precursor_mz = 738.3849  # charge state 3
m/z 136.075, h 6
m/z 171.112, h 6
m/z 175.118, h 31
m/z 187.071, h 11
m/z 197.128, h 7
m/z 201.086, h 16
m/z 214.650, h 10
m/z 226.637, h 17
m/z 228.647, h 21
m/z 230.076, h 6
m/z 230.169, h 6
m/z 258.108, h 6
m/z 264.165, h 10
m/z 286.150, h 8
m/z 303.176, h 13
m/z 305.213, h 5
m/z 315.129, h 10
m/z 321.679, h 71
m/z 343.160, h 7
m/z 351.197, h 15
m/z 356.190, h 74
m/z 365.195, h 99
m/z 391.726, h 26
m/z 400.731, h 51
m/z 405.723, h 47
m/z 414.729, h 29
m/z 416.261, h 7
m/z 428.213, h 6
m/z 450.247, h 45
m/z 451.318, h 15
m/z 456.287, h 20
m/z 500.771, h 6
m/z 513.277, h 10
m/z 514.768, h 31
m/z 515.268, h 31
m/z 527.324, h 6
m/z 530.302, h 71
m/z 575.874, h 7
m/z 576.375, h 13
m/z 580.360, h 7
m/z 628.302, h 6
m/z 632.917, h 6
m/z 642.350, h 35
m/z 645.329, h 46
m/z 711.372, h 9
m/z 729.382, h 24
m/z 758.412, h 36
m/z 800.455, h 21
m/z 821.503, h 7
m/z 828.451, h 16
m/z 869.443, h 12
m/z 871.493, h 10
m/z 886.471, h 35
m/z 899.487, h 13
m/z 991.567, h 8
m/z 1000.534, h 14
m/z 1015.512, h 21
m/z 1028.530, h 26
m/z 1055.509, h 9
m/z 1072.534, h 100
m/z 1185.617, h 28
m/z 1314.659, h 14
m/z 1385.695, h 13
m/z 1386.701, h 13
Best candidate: (tmtpro)-HADTVAELGEQIDNLQR (confidence 99%)
Modified residues: a TMTpro tag on the N-terminus | Calculated monoisotopic mass: 2212.1409 Da | Share of listed intensity explained: 74% | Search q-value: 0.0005 | From protein: Myosin, heavy polypeptide 13, skeletal muscle (Myh13, B1AR69) | Protein positions: 1200-1216 | Organism: Mus musculus | Order not shown by the fragments: H1-T4
Peak annotations:
internal VA: 171.11
y1+: 175.12
internal AD: 187.07
internal AE: 201.09
internal DN: 230.08
internal EQ: 258.11
y2-NH3+: 286.15
y2+: 303.18
intact tag: 305.21
internal GEQ: 315.13
internal IDN: 343.16
b4-H2O++: 356.19
b4++: 365.20
b5-H2O++: 405.72
b5++: 414.73
y3+: 416.26
internal LGEQ: 428.21
b6++: 450.25
y4-NH3+: 513.28
b7++: 514.77
b7++ isotope: 515.27
y4+: 530.30
y5-NH3+: 628.30
y5+: 645.33
b4-H2O+: 711.37
b4+: 729.38
y6+: 758.41
a5+: 800.46
b5+: 828.45
y7-NH3+: 869.44
a6+: 871.49
y7+: 886.47
b6+: 899.49
a7+: 1000.53
y8+: 1015.51
b7+: 1028.53
y9-NH3+: 1055.51
y9+: 1072.53
y10+: 1185.62
y11+: 1314.66
y12+: 1385.70
y12+ isotope: 1386.70

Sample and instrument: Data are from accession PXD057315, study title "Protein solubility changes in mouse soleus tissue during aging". The sample under study is from Mus musculus. The study examines how protein solubility changes in mouse soleus muscle during aging, profiling soluble and insoluble (insolubilome) protein fractions. Samples were multiplexed with 18-plex TMT, so each run holds a mix of conditions; the runs are basic pH reverse phase fractions of one TMT mix. Sample details: run type: fraction series; material: soleus muscle; fraction: 30. The sample was digested using trypsin. Instrument used: Orbitrap Exploris 480. Fragmentation used: HCD.